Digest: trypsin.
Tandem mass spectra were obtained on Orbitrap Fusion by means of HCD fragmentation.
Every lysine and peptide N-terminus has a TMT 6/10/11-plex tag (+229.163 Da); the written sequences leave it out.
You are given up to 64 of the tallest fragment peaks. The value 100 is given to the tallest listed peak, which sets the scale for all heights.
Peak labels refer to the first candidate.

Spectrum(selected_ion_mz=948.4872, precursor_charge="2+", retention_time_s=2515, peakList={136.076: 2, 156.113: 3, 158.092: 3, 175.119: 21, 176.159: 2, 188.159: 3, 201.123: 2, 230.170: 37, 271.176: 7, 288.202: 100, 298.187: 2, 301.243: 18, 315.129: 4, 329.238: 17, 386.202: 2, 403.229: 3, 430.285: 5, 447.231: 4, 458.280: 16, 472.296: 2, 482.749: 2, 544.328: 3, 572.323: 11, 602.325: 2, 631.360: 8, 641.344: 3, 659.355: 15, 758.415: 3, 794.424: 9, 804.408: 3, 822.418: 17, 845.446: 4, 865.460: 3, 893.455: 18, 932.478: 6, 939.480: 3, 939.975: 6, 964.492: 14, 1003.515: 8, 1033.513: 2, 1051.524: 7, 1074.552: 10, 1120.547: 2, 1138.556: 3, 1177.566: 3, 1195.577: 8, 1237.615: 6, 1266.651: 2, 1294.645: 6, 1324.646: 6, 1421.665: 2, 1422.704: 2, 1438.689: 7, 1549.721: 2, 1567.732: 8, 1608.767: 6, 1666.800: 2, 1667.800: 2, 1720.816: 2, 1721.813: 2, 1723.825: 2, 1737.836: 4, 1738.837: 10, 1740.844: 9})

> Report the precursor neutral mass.
Subtract 1.00728 from the m/z and multiply the result by 2: 1894.960 Da.

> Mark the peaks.
- 136.076: immonium Y
- 158.092: y1-NH3
- 175.119: y1
- 230.170: cleaved tag
- 271.176: y2-NH3
- 288.202: y2
- 301.243: a1
- 315.129: int QAD
- 329.238: b1
- 386.202: y3-NH3
- 403.229: y3
- 430.285: a2
- 458.280: b2
- 544.328: a3
- 572.323: b3
- 602.325: y5
- 631.360: a4
- 641.344: b4-H2O
- 659.355: b4
- 758.415: y7
- 794.424: a5
- 804.408: b5-H2O
- 822.418: b5
- 845.446: y8
- 865.460: a6
- 893.455: b6
- 932.478: y9
- 939.480: prec-H2O 2+
- 939.975: prec-NH3 2+
- 964.492: b7
- 1003.515: y10
- 1033.513: b8-H2O
- 1051.524: b8
- 1074.552: y11
- 1120.547: b9-H2O
- 1138.556: b9
- 1177.566: b10-H2O
- 1195.577: b10
- 1237.615: y12
- 1266.651: a11
- 1294.645: b11
- 1324.646: y13
- 1421.665: y14-NH3
- 1422.704: b12
- 1438.689: y14
- 1549.721: y15-H2O
- 1567.732: y15
- 1608.767: b14

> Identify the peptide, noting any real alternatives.
VENSYAASSGVQADIR
Confidence in the match: 0.99

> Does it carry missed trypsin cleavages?
Count: 0.

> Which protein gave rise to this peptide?
RE31380p (CG9380, Q6NP37), residues 95 to 110 (shared; other genes: 1).

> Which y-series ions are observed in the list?
y1, y2, y3, y5, y7, y8, y9, y10, y11, y12, y13, y14 and y15.